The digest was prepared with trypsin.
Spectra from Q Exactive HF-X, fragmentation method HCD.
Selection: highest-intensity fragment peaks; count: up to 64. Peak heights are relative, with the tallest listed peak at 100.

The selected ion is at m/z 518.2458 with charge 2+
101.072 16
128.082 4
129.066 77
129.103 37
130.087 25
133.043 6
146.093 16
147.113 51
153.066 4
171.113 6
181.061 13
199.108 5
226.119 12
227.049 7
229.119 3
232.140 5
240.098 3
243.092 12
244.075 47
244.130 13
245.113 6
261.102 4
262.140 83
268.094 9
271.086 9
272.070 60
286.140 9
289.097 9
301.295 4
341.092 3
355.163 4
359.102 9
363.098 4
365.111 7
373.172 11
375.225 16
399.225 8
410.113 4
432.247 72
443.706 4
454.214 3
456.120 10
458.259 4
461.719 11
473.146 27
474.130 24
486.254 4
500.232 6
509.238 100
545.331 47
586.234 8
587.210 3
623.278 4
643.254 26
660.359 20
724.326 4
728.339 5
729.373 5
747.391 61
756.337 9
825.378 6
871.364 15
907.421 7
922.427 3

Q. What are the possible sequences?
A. QC(+57.02)SDLGLDK
Probability: 99%

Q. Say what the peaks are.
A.
a1	101.072
y1-H2O	129.103
y1-NH3	130.087
imm. C(cam)	133.043
y1	147.113
int. LG	171.113
int. DL	229.119
y2-H2O	244.130
y2-NH3	245.113
a2	261.102
y2	262.140
b2-H2O	271.086
b2-NH3	272.070
int. DLG	286.140
b2	289.097
b3-NH3	359.102
int. C(+57.02)SD	363.098
int. SDLG	373.172
y3	375.225
int. DLGL	399.225
y4	432.247
y8++	454.214
b4-H2O	473.146
b4-NH3	474.130
precursor-H2O++	509.238
y5	545.331
b5-H2O	586.234
b5-NH3	587.210
b6-H2O	643.254
y6	660.359
y7-H2O	729.373
y7	747.391
b7-H2O	756.337
b8-H2O	871.364
y8	907.421

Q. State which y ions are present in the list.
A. y1, y2, y3, y4, y5, y6, y7 and y8.

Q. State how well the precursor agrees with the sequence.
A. The computed m/z is 518.2424; the error is therefore +6.5 ppm.

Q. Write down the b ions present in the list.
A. b2.

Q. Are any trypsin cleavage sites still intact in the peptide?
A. No, none.